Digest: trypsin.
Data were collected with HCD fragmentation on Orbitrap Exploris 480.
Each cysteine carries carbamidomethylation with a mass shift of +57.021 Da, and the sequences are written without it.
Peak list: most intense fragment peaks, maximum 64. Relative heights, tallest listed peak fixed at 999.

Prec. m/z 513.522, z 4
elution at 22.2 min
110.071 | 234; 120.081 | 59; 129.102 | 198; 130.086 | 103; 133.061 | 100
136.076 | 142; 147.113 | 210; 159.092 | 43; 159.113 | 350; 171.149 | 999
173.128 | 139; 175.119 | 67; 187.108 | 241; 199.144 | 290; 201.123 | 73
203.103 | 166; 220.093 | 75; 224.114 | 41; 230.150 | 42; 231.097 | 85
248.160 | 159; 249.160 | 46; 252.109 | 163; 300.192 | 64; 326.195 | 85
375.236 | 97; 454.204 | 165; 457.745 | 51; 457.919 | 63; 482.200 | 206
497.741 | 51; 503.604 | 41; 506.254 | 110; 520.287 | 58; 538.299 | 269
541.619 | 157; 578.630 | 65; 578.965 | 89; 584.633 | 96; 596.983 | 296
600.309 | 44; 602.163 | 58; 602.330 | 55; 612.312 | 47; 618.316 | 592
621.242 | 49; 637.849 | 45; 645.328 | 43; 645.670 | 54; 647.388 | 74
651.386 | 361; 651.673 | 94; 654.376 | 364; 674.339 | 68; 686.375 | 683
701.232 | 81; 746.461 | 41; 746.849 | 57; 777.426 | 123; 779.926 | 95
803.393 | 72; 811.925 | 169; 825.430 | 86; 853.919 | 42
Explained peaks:
* 110.071 = imm. H
* 129.102 = y1-H2O
* 130.086 = y1-NH3
* 147.113 = y1
* 171.149 = a2
* 199.144 = b2
* 201.123 = y4-NH3++
* 203.103 = internal-TE-CO
* 230.150 = y2-H2O
* 231.097 = internal-TE
* 248.160 = y2
* 252.109 = internal-GGH
* 300.192 = b3
* 457.919 = y13+++
* 503.604 = y14+++
* 541.619 = y16+++
* 584.633 = y17+++
* 602.330 = y11++
* 618.316 = y18+++
* 637.849 = y12++
* 654.376 = y13-CH4SO++
* 686.375 = y13++
* 779.926 = y16-CH4SO++
* 811.925 = y16++
Shortlist:
#1 VVTEGGHPASGRPQLM(ox)GITK | probable
Mods: oxidation on M16 | Elemental formula: C87H147N27O28S | Matched intensity: 55% | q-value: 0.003 | From protein: DNA-directed RNA polymerase subunit beta' (rpoC, A0ABY3GSF2) | Position in protein: 1176-1195 | Protein's organism: Streptomyces albidoflavus | Stretches of unproven order: S10-I18